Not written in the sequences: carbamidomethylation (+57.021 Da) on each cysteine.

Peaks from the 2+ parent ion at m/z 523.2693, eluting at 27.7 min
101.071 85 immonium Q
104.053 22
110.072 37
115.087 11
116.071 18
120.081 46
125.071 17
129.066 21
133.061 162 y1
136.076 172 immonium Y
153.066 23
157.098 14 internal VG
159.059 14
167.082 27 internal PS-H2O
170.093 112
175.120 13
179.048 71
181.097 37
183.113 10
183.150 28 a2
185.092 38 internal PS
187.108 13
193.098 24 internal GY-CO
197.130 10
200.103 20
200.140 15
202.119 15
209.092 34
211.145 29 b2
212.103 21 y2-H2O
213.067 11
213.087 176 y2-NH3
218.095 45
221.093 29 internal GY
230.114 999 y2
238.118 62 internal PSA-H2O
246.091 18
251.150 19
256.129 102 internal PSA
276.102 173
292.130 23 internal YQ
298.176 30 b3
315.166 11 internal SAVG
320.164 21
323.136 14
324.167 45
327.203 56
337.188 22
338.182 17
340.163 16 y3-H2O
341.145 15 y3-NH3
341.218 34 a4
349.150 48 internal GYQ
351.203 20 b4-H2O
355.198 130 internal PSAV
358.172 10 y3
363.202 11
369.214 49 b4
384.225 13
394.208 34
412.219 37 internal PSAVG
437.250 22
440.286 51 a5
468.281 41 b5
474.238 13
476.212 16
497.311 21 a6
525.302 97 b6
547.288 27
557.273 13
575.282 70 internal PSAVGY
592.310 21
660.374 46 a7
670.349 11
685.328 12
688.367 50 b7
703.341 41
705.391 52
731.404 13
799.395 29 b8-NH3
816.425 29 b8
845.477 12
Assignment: IPSAVGYQPN
Probability: 99%
Monoisotopic mass: 1044.5240 Da | Error: +0.0 ppm | Intensity explained: 68% | Precursor neutral mass: 1044.524 Da | Termini: one end was not made by the enzyme

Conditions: Protein cleavage by trypsin. The peptide ions were fragmented by HCD; the mass spectrometer was Q Exactive HF.